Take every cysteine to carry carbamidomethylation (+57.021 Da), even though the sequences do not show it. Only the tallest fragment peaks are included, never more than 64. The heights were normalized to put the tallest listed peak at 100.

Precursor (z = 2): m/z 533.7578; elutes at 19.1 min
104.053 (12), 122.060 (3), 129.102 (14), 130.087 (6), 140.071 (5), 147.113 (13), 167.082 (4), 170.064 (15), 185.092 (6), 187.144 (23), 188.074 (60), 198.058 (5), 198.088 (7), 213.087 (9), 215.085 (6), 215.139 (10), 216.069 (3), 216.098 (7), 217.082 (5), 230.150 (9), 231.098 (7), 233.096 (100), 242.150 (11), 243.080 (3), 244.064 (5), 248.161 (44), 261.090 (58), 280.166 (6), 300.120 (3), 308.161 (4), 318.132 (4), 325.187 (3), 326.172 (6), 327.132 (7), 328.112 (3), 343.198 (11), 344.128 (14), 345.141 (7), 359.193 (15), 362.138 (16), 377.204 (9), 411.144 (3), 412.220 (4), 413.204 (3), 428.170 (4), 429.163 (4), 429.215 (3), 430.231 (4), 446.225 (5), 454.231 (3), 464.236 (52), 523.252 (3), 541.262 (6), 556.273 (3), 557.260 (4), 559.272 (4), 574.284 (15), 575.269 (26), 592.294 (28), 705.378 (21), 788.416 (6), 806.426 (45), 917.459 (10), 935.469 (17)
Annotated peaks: a2 = 233.096, b2 = 261.090, y4 = 464.236, y7 = 806.426, y2 = 248.161, y5 = 592.294, y5-NH3 = 575.269, int TL-CO = 187.144, y6 = 705.378, y8 = 935.469, b3 = 362.138, y5-H2O = 574.284, y3-H2O = 359.193, y1-H2O = 129.102, b3-H2O = 344.128, y1 = 147.113, M immonium = 104.053, int TLQ = 343.198, int LQ = 242.150, int TL = 215.139, y8-H2O = 917.459, y3 = 377.204, y2-H2O = 230.150, int ET-H2O = 213.087, int QSE-H2O = 327.132, int QS = 216.098, int ET = 231.098, int QSE = 345.141, int QS-H2O = 198.088, y1-NH3 = 130.087, y7-H2O = 788.416, y4-H2O = 446.225, int SE = 217.082, int SET = 318.132, int TLQS = 430.231, b2-H2O = 243.080, int SET-H2O = 300.120, int TLQ-H2O = 325.187
First choice: METLQSETK, almost certain, 99%
Monoisotopic mass: 1065.5012 Da
Mass error: -0.2 ppm
Backbone bonds with an ion: 8 of 8
Measured neutral mass: 1065.501 Da
Order not fixed by the main ion series: none

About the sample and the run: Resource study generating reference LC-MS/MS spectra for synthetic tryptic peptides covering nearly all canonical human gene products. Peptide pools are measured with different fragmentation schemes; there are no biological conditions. Recorded for this sample: run type: standard. The experiment used HCD for fragmentation. No biological sample was used; the peptides were synthesised.